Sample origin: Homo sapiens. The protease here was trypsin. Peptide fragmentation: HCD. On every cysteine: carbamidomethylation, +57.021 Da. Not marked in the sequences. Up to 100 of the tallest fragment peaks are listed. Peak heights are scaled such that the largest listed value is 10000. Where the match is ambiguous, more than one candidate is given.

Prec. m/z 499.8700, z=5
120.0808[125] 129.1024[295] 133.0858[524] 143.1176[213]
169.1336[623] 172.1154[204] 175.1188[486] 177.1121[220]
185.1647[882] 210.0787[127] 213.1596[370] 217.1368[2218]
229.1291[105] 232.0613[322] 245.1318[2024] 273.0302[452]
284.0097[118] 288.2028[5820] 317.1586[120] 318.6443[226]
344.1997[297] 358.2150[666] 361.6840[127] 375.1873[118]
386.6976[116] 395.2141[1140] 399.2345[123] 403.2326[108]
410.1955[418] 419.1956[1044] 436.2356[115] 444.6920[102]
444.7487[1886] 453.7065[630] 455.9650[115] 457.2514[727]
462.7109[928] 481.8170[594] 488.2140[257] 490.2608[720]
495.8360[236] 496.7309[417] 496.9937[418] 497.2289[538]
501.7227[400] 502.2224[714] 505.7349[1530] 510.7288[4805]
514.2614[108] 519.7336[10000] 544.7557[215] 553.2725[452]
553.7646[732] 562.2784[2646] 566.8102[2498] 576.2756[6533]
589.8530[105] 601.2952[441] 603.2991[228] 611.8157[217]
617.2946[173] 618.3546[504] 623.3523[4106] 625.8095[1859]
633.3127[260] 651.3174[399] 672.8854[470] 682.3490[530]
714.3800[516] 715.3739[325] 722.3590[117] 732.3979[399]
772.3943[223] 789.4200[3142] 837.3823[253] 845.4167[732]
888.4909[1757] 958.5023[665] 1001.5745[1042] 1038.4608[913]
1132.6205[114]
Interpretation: ELRDHADSNIVIMLVGNKSDLR (confidence 90%)
Chemical formula: C105H179N33O35S
Monoisotopic mass: 2494.2962 Da
Error: +7.0 ppm
Backbone bonds with an ion: 19 of 21
Measured neutral mass: 2494.314 Da
Stretches of unproven order: E1-R3
Assigned peaks: 175.1188 y1, 185.1647 int. IV-CO, 213.1596 int. IV, 217.1368 int. IM-CO, 245.1318 int. IM, 288.2028 y2, 317.1586 b5-H2O 2+, 344.1997 int. VIM, 358.2150 int. IML, 361.6840 b6 2+, 386.6976 y7-NH3 2+, 395.2141 y7 2+, 399.2345 b3, 403.2326 y3, 410.1955 b7-H2O 2+, 419.1956 b7 2+, 436.2356 y8-NH3 2+, 444.7487 y8 2+, 453.7065 b8-H2O 2+, 462.7109 b8 2+, 490.2608 y4, 510.7288 b9-H2O 2+, 514.2614 b4, 519.7336 b9 2+, 566.8102 y10 2+, 576.2756 b10 2+, 617.2946 b11-NH3 2+, 618.3546 y5, 623.3523 y11 2+, 625.8095 b11 2+, 633.3127 b5-H2O, 651.3174 b5, 672.8854 y12 2+, 682.3490 b12 2+, 715.3739 y6-NH3, 722.3590 b6, 732.3979 y6, 772.3943 y7-NH3, 789.4200 y7, 837.3823 b7, 888.4909 y8, 1001.5745 y9, 1038.4608 b9, 1132.6205 y10